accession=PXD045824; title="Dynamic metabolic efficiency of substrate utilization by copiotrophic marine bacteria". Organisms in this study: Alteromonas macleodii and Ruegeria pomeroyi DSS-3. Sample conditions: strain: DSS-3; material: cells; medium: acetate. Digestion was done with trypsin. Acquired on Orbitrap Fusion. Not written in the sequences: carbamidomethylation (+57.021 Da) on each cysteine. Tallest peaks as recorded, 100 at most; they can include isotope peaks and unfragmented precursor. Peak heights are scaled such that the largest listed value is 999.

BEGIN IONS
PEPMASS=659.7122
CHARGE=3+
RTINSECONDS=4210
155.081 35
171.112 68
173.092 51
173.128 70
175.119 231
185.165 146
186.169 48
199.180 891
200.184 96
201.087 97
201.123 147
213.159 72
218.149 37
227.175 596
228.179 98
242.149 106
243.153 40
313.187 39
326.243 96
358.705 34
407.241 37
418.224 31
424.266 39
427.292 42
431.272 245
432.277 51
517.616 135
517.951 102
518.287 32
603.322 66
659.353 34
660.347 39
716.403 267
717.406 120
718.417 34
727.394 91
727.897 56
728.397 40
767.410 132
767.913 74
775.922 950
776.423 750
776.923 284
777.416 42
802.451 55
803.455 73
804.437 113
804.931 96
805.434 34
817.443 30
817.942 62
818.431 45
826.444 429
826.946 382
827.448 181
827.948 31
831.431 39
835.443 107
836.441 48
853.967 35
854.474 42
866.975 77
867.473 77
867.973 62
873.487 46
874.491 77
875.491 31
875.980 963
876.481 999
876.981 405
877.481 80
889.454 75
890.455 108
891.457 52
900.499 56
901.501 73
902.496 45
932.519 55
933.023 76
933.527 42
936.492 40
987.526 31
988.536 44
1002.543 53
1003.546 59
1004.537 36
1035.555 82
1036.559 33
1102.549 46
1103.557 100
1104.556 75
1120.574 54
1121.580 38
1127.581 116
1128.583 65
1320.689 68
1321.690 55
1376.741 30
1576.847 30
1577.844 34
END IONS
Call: LIVTPGIRPAGADLGDQKR
Match confidence: 0.99
Mods: none | Elemental formula: C86H149N27O26 | Monoisotopic mass: 1976.1167 Da | Mass error: -1.0 ppm
Ion assignments:
mz,ion
155.081,PG internal
171.112,GI internal
173.128,VT-CO internal
175.119,y1
185.165,IV-CO internal
186.169,IV-CO internal isotope
199.180,a2
200.184,a2 isotope
201.123,VT internal
213.159,IV internal
227.175,b2
228.179,b2 isotope
326.243,b3
358.705,y6^2
424.266,PGIR internal
427.292,b4
431.272,y3
432.277,y3 isotope
603.322,y5
716.403,y6
717.406,y6 isotope
727.394,y14^2
727.897,y14^2 isotope
728.397,y14^2 2nd isotope
767.410,y15-NH3^2
767.913,y15-NH3^2 isotope
775.922,y15^2
776.423,y15^2 isotope
776.923,y15^2 2nd isotope
817.443,y16-H2O^2
826.444,y16^2
826.946,y16^2 isotope
827.448,y16^2 2nd isotope
827.948,y16^2 3rd isotope
831.431,y7
866.975,y17-H2O^2
867.473,y17-H2O^2 isotope
867.973,y17-H2O^2 2nd isotope
875.980,y17^2
876.481,y17^2 isotope
876.981,y17^2 2nd isotope
877.481,y17^2 3rd isotope
932.519,y18^2
933.023,y18^2 isotope
933.527,y18^2 2nd isotope
1127.581,y11
1128.583,y11 isotope